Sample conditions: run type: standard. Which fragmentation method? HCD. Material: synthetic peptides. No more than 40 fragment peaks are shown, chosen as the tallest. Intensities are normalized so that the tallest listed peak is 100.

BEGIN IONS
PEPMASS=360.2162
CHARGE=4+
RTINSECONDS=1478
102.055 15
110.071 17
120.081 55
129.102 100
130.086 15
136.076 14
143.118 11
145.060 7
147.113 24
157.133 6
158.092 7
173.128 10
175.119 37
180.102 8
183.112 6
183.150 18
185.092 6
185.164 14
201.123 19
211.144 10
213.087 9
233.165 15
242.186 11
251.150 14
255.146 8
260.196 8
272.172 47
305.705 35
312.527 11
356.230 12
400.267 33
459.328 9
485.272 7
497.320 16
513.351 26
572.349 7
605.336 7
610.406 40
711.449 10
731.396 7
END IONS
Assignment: LKINEETPLKPR
Match confidence: 99%
Competing matches: none found
PTMs: none
Molecular formula: C64H112N18O19
Error: +0.4 ppm
Intensity explained: 39%
Observed mass: 1436.836 Da
Residues the ladder does not order: L1-K2, I3-N4
Fragment matches: Imm-E at 102.055, y1-NH3+ at 158.092, y1+ at 175.119, b2+ at 242.186, y2-NH3+ at 255.146, y2+ at 272.172, y5++ at 305.705, y6++ at 356.230, y3+ at 400.267, y8++ at 485.272, y4+ at 513.351, y5+ at 610.406, y6+ at 711.449